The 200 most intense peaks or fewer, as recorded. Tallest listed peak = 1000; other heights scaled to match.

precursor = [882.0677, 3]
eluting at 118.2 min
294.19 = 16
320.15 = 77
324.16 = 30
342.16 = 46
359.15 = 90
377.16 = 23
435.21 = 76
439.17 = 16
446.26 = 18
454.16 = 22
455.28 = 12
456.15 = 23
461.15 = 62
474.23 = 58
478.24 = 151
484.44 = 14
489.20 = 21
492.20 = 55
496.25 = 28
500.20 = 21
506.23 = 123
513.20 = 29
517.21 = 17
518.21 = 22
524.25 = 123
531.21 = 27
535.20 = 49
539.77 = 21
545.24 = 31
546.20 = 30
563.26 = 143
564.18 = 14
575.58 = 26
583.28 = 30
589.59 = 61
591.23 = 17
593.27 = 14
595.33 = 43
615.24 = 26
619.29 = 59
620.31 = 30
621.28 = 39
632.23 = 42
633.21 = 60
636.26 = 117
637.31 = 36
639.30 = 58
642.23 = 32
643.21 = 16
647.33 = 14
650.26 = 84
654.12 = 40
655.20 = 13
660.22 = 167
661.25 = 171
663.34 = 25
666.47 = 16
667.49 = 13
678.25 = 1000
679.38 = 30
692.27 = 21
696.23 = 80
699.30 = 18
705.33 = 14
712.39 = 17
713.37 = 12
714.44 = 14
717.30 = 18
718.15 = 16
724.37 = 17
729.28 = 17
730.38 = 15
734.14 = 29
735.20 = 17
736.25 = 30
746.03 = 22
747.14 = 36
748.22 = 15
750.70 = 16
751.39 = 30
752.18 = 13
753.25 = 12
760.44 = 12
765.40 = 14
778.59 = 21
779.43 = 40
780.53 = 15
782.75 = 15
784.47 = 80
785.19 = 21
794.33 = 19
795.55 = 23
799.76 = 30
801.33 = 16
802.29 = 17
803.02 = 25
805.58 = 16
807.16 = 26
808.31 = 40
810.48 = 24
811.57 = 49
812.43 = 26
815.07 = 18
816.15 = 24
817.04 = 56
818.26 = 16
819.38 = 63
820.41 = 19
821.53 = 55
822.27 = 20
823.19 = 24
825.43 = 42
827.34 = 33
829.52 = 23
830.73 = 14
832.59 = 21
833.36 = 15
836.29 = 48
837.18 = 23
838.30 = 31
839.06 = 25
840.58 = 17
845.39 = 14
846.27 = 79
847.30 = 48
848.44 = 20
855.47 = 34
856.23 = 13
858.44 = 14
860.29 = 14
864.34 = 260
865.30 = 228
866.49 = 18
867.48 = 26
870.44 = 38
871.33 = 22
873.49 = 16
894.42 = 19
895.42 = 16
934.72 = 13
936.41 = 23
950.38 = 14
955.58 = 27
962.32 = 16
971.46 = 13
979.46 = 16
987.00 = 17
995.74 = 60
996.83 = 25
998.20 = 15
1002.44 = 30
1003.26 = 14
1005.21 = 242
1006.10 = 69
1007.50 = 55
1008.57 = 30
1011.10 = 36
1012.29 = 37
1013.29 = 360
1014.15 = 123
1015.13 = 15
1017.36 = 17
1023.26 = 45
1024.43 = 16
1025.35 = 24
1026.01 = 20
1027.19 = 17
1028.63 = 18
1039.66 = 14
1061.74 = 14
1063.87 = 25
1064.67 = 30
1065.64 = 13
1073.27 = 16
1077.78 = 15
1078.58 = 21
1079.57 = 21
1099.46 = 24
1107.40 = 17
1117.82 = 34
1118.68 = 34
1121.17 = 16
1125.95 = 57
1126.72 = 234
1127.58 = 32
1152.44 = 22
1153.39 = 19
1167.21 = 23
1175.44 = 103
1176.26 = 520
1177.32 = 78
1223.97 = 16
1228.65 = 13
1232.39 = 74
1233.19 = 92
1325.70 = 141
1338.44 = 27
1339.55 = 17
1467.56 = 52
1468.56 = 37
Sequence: VKGFYPSDIAVEWESN[Deamidated]GQPENNY
Estimated confidence: likely
Also possible: none in contention
Ion assignments: 1005.21: b18++ | 636.26: y5 | 1175.44: b21++ | 1007.50: b9 | 1467.56: y12 | 595.33: b5 | 779.43: b7 | 1468.56: y12 13C | 637.31: y5 13C | 1008.57: b9 13C | 1338.44: y11 | 936.41: y8 | 1152.44: y10 | 1078.58: b10 | 1153.39: y10 13C | 1339.55: y11 13C | 780.53: b7 13C

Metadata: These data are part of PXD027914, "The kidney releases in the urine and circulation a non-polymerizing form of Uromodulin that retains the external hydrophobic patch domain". Sample source (organism): Homo sapiens. Sample conditions: method: Orbitrap Fusion Lumos, chymotrypsin digest, CID. Enzyme used for proteolysis: chymotrypsin. Precursor fragmentation: CID. MS2 resolution: low (0.5 m/z tolerance).